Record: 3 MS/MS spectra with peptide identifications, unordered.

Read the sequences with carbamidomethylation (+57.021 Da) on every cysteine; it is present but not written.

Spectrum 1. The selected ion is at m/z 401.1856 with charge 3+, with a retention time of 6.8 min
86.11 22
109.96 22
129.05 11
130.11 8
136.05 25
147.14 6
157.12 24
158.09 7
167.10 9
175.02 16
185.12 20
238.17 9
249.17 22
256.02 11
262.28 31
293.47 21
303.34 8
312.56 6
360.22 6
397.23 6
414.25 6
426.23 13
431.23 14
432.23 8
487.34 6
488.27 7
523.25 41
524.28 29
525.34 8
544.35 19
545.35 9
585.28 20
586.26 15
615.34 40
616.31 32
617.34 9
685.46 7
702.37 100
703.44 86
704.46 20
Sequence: SSSSSSSSSRSR
Conf.: 85%
Other possibilities: something unlisted 15%
PTMs: none; Chemical formula: C42H76N18O23
Assignments: a2 = 147.14; b2-18 or y1-18 = 157.12; b2 or y1 = 175.02; y2 or b6^2 = 262.28; y4-18 = 487.34; y4-17 = 488.27; b6 = 523.25

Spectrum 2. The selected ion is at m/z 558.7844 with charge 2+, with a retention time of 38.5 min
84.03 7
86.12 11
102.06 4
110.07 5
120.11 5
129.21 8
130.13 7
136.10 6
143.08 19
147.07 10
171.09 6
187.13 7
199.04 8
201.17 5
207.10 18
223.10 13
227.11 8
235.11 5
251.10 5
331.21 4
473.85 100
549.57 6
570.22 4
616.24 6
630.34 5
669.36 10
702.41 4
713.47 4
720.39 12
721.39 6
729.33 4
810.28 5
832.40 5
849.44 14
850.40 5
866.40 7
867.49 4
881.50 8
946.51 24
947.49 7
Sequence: AVPEEMELAK
Conf.: 99%
PTMs: none; Chemical formula: C48H81N11O17S
Assignments: immonium L/I = 86.12; y1-18 = 129.21; a2 = 143.08; y1 = 147.07; b2 = 171.09; y2-17 = 201.17; y3 = 331.21; y8^2 = 473.85; y6-18 = 702.41; y6 = 720.39; y6 13C = 721.39; y7-17 = 832.40; y7 = 849.44; y7 13C = 850.40; b8-18 = 881.50; y8 = 946.51; y8 13C = 947.49

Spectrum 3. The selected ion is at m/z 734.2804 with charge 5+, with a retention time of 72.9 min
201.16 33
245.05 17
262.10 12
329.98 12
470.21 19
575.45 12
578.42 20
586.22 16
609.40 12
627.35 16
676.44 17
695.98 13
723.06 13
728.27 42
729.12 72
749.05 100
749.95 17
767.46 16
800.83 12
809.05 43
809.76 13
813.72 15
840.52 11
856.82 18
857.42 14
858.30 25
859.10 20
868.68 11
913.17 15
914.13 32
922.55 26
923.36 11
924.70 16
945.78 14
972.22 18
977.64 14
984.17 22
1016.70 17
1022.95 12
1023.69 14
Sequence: DLDEMDDDDDDDDVGDHDDDHPGMEVVLHEDK
Conf.: 90%
PTMs: none; Chemical formula: C145H211N39O69S2
Assignments: a2 = 201.16; y2-17 = 245.05; y2 = 262.10; b5-18 = 586.22; y11^2 = 627.35; y12^2 = 695.98; y15^2 or y23^3 = 868.68; y18^2 = 1022.95

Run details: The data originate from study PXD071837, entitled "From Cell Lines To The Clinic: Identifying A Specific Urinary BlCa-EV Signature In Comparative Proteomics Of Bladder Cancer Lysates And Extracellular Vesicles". organism=Homo sapiens. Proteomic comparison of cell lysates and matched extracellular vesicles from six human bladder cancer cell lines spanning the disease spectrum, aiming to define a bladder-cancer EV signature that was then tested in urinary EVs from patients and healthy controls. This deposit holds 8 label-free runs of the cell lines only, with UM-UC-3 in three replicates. Digestion of the proteins employed trypsin. MS2 spectra: HCD, acquired on Orbitrap Eclipse. Expect fragment mass errors of up to 0.5 m/z.